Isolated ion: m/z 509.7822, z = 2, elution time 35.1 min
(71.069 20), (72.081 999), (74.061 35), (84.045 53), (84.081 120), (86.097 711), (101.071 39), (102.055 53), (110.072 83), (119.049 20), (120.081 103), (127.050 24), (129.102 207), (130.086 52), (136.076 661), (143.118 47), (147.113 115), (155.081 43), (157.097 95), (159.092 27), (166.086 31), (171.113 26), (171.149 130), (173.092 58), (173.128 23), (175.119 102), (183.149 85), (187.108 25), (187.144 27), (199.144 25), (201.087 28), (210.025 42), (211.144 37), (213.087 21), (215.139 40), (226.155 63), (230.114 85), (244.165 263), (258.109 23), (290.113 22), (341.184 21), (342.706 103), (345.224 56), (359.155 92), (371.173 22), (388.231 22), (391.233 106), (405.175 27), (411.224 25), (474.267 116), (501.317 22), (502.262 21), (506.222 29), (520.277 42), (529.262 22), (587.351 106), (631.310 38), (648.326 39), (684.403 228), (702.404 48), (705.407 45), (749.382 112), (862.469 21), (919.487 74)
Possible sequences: {"VGLTQEFPK": "confident"}
Modified residues: none
Calculated mass: 1017.5495 Da
Share of listed intensity explained: 61%
Bonds covered: 7 of 8
Organism: Ovis aries
Observed mass: 1017.550 Da
Order taken from the database: T4-Q5
Fragment matches:
mz,ion
72.081,Imm-V
74.061,Imm-T
84.045,Imm-E-H2O
84.081,Imm-K-NH3
86.097,Imm-L/I
101.071,Imm-Q
102.055,Imm-E
120.081,Imm-F
129.102,a2
130.086,y1-NH3
143.118,internal GL-CO
147.113,y1
157.097,b2
171.113,internal GL
187.144,internal LT-CO
215.139,internal LT
226.155,y2-H2O
230.114,internal TQ
244.165,y2
258.109,internal QE
359.155,internal TQE
391.233,y3
405.175,internal QEF
502.262,y4-H2O
506.222,internal TQEF
520.277,y4
631.310,y5-NH3
749.382,y6
862.469,y7
919.487,y8
Probably mixed in: GDYPLEAVR/2 at m/z 510.26, with y1 175.119, y3 345.224, y4 474.267, y5 587.351, y6 684.403

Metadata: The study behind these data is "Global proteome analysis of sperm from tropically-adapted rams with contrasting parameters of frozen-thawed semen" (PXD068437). Sample source (organism): Ovis aries. Sample conditions: strain: hair sheep. Protein digestion was performed with trypsin. Mass spectrometer used: Q Exactive Plus.